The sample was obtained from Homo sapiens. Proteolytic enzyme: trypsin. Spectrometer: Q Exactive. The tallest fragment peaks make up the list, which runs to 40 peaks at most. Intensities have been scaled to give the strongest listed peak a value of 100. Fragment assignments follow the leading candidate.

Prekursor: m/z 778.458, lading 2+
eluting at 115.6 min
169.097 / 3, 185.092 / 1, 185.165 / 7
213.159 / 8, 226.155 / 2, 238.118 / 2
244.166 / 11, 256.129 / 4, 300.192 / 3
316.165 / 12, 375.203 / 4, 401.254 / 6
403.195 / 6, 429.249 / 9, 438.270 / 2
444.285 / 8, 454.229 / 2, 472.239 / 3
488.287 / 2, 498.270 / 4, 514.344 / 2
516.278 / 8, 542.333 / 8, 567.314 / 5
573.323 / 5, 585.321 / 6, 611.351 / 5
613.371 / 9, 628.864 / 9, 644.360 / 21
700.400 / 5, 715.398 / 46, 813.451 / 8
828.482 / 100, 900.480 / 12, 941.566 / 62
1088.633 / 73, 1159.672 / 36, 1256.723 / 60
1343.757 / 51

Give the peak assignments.
y2 +PK: 244.17
y4 +SL: 444.29
y5 +E: 573.32
y6 +A: 644.36
y7 +A: 715.40
y8 +L: 828.48
y9 +I: 941.57
y10 +F: 1088.63
y11 +A: 1159.67
y12 +P: 1256.72
y12++: 628.86
y13 +S: 1343.76
b2 +VL: 213.16
b3 +S: 300.19
y2-H2O: 226.16
a2: 185.17
int. PA: 169.10
int. SP: 185.09
int. SPA-H2O: 238.12
int. SPA: 256.13
int. PAF: 316.17
int. SPAF: 403.20
int. PAFI: 429.25
int. PAFIL: 542.33
int. PAFILA: 613.37

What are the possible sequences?
VLSPAFILAAESLPK, confident, 99%